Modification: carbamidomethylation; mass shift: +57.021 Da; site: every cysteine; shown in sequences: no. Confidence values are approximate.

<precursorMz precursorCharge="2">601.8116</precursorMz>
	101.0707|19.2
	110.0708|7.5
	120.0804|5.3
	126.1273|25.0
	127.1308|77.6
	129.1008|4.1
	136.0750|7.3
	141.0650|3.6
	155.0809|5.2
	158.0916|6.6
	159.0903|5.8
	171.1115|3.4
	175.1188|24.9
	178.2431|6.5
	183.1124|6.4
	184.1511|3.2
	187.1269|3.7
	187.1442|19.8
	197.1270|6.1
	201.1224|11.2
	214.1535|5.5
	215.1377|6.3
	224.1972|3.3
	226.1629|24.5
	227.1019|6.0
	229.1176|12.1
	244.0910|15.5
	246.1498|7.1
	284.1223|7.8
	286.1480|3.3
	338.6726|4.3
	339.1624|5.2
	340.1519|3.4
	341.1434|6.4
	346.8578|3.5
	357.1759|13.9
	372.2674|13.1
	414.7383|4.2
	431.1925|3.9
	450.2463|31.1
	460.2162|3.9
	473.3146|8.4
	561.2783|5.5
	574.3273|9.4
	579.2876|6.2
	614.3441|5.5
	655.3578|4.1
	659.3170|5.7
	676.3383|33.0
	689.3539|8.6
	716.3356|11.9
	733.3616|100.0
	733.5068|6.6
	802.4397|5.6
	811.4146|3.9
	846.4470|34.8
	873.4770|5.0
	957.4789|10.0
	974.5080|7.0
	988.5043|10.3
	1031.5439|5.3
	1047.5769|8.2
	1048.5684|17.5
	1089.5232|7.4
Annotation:
y1 +R 175.12
y4 +GFA 450.25
y5 +E 579.29
y6 +P 676.34
y6++ 338.67
y7 +G 733.36
y8 +L 846.45
y9 +Q 974.51
y10 +D 1089.52
b2 +LD 229.12
b3 +Q 357.18
b9 957.48
y1-NH3 158.09
y5-H2O 561.28
y6-NH3 659.32
y7-NH3 716.34
b3-H2O 339.16
b3-NH3 340.15
a2 201.12
GP internal 155.08
LG internal 171.11
PE internal 227.10
DQ internal 244.09
GPE internal 284.12
GPEG internal 341.14
PEGF internal 431.19
imm Q 101.07
imm F 120.08
Hits:
1. LDQLGPEGFAR, 0.99
Elemental formula: C53H83N15O17
Mass error: -0.4 ppm
Intensity explained: 54%
Organism: Actinosynnema pretiosum
Neutral mass: 1201.609 Da
Order not shown by the fragments: G8-F9

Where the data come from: The sample material stems from Actinosynnema pretiosum. Experimental condition: strain: ATCC 31280; material: mycelium cell lysate; genotype: wild type; extract: photoaffinity probe pull-down, streptavidin enrichment; tmt mix: dead-YNE control probe (126) and QG-YNE AP-3 probe (127). Digestion was done with trypsin. Setup: Orbitrap Fusion Lumos, HCD.